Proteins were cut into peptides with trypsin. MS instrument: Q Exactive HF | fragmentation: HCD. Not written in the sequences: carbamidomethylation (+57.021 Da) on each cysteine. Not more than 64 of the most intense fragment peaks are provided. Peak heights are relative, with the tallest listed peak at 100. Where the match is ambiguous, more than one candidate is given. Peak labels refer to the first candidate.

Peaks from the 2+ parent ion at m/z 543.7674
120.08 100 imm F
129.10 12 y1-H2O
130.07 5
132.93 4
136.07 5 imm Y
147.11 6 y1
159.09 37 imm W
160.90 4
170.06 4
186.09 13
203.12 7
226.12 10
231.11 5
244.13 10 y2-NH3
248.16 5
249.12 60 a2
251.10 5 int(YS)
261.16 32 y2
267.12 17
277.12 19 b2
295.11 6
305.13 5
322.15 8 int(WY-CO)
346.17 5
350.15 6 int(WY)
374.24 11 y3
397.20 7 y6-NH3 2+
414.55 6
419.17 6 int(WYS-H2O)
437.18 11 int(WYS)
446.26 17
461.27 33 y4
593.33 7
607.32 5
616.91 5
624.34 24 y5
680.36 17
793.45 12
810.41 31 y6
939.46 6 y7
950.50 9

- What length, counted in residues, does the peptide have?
  Residues: 8.

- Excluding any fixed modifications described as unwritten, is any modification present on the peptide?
  No, there is none to report.

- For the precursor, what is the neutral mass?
  Applying (m/z − 1.00728) × 2 yields 1085.520 Da.

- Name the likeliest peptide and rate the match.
    FEWYSINK: 0.99

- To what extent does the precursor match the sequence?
  The computed m/z is 543.7664; the error is therefore +1.9 ppm.

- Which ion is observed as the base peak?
  That's imm F at m/z 120.08, in other words the immonium ion of phenylalanine.

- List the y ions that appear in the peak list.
  y1, y2, y3, y4, y5, y6 and y7.